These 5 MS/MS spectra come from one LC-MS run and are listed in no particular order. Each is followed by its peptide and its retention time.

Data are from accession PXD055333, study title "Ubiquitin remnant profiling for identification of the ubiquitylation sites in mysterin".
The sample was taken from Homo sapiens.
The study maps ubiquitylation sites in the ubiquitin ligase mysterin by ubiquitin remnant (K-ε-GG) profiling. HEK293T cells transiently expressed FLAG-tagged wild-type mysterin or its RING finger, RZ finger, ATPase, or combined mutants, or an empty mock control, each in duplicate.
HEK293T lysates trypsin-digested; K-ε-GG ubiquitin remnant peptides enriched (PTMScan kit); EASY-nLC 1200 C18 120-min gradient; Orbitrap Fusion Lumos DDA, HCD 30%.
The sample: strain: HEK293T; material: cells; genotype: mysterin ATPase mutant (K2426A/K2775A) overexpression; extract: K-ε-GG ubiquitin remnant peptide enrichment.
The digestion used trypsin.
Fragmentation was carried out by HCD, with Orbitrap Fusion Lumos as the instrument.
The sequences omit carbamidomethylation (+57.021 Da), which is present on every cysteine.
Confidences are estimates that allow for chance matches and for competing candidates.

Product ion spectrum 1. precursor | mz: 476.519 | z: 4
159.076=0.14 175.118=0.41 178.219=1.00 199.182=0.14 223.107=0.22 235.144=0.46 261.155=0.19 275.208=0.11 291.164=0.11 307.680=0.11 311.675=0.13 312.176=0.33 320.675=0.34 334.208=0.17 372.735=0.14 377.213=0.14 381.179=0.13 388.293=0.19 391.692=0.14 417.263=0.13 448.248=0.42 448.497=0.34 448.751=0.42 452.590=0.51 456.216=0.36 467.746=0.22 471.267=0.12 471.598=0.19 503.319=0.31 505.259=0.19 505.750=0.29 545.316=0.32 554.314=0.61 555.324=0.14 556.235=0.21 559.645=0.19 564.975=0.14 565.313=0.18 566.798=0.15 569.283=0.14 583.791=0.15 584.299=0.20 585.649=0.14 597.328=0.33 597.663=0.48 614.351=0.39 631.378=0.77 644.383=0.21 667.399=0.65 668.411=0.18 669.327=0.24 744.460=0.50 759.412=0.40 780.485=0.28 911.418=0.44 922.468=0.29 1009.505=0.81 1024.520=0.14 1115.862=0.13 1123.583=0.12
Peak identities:
m/z 175.118: y_1
m/z 312.176: y_2
m/z 554.314: y_3
m/z 667.399: y_4
m/z 334.208: y_4(2+)
m/z 780.485: y_5
m/z 564.975: y_13(3+)
m/z 597.328: y_14(3+)
m/z 448.248: y_14(4+)
m/z 1024.520: b_9
m/z 1123.583: b_10
m/z 448.497: y_14(4+) isotope
m/z 448.751: y_14(4+) 2nd isotope
m/z 565.313: y_13(3+) isotope
m/z 597.663: y_14(3+) isotope
Matches:
* IPQDRPTSEVLLK[GG]HR	almost certain
RT (min): 44.8

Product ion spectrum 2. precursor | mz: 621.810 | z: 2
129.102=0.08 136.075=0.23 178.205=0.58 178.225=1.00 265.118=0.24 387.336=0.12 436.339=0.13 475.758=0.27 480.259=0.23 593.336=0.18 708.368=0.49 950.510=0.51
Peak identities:
m/z 480.259: y_4
m/z 708.368: y_6
m/z 950.510: y_7
m/z 475.758: y_7(2+)
m/z 265.118: a_2
m/z 136.075: immonium Y
Matches:
* YEK[GG]DIAAYR	almost certain
RT (min): 44.4

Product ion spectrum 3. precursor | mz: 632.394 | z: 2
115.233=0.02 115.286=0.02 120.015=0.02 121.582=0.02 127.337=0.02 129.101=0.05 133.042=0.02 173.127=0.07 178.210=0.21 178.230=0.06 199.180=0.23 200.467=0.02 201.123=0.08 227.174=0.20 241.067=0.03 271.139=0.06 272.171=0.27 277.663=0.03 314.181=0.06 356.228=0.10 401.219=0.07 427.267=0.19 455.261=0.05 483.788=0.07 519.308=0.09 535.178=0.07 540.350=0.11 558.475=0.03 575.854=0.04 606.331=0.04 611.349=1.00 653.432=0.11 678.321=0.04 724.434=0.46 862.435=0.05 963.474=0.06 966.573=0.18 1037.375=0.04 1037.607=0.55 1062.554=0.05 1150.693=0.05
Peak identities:
m/z 272.171: y_2
m/z 401.219: y_3
m/z 611.349: y_5
m/z 724.434: y_6
m/z 966.573: y_7
m/z 483.788: y_7(2+)
m/z 1037.607: y_8
m/z 519.308: y_8(2+)
m/z 1150.693: y_9
m/z 575.854: y_9(2+)
m/z 227.174: b_2
m/z 540.350: b_4
m/z 653.432: b_5
m/z 199.180: a_2
m/z 314.181: int(AK[GG])
m/z 356.228: int(K[GG]L)
m/z 427.267: int(LAK[GG])
Matches:
* ILAK[GG]LPIEPR	almost certain
RT (min): 60.8

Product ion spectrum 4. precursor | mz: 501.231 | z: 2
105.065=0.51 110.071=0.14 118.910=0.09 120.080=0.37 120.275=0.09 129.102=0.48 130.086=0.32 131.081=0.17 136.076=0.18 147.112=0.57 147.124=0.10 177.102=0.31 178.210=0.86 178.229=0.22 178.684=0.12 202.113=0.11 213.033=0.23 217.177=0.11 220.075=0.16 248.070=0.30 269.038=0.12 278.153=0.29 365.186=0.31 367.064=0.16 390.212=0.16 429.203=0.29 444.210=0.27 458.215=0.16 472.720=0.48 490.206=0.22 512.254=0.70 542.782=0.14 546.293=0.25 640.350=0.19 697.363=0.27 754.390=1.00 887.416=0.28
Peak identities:
m/z 147.112: y_1
m/z 278.153: y_2
m/z 365.186: y_3
m/z 512.254: y_4
m/z 754.390: y_5
m/z 248.070: b_2
m/z 490.206: b_3
m/z 129.102: y_1-H2O
m/z 130.086: y_1-NH3
m/z 220.075: a_2
m/z 120.080: immonium F
Matches:
* SCK[GG]FSMK	almost certain
RT (min): 35.2

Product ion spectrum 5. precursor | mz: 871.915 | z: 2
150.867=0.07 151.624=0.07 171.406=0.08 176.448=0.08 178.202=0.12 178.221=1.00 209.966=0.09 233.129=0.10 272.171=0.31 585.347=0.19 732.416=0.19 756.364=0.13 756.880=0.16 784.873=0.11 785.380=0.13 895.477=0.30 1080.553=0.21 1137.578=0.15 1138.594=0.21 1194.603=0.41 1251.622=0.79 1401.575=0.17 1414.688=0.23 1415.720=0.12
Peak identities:
m/z 272.171: y_2
m/z 585.347: y_4
m/z 732.416: y_5
m/z 895.477: y_6
m/z 1080.553: y_8
m/z 1137.578: y_9
m/z 1194.603: y_10
m/z 1251.622: y_11
m/z 1414.688: y_12
m/z 756.364: y_13(2+)
Matches:
* SSGPYGGGGQYFAK[GG]PR	almost certain
RT (min): 49.6